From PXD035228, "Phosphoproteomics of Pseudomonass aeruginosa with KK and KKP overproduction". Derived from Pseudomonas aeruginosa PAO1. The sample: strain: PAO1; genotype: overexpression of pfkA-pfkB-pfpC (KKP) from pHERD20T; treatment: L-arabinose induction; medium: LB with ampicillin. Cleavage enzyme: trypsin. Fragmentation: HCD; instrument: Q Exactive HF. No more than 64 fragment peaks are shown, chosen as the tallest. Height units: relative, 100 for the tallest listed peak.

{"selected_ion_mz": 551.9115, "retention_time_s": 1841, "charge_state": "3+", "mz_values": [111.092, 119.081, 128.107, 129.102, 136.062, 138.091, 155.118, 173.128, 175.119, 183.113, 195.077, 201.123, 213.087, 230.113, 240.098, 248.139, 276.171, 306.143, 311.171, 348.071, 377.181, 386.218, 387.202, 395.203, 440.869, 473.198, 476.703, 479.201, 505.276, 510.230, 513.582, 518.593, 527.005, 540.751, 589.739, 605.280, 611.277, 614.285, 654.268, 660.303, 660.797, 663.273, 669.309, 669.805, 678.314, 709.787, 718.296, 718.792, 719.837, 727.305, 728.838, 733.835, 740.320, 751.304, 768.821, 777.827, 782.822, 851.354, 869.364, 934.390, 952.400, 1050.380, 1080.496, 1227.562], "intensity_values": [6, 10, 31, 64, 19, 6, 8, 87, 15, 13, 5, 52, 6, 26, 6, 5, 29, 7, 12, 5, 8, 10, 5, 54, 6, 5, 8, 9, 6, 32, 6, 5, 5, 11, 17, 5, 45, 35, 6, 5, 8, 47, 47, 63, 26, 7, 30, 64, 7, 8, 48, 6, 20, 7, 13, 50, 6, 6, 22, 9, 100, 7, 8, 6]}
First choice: VTQFKT[+79.9663]EETDGYR, probability 99%
Mods: phosphorylation on T6
Monoisotopic mass: 1652.7083 Da
Precursor error: +2.6 ppm
Bond coverage: 11 of 12
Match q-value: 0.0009
From protein: Large ribosomal subunit protein uL3 (rplC, Q9HWD5)
Position in protein: 35-47
Species: Pseudomonas aeruginosa
Observed mass: 1652.713 Da
Residues whose order the peaks leave open: G11-Y12
Ions assigned:
173.128 → a2
175.119 → y1
183.113 → b2-H2O
201.123 → b2
230.113 → int(TQ)
276.171 → int(FK)
306.143 → y5 2+
311.171 → b3-H2O
377.181 → int(TQF)
395.203 → y3
476.703 → y8-H3PO4 2+
505.276 → int(TQFK)
510.230 → y4
540.751 → y9-H3PO4 2+
589.739 → y9 2+
611.277 → y5
614.285 → y10-H3PO4 2+
654.268 → y10-H2O 2+
663.273 → y10 2+
678.314 → y11-H3PO4 2+
718.296 → y11-H2O 2+
718.792 → y11-NH3 2+
727.305 → y11 2+
728.838 → y12-H3PO4 2+
740.320 → y6
768.821 → y12-H2O 2+
777.827 → y12 2+
851.354 → y7-H2O
869.364 → y7
952.400 → y8-H3PO4
1050.380 → y8
1080.496 → y9-H3PO4
1227.562 → y10-H3PO4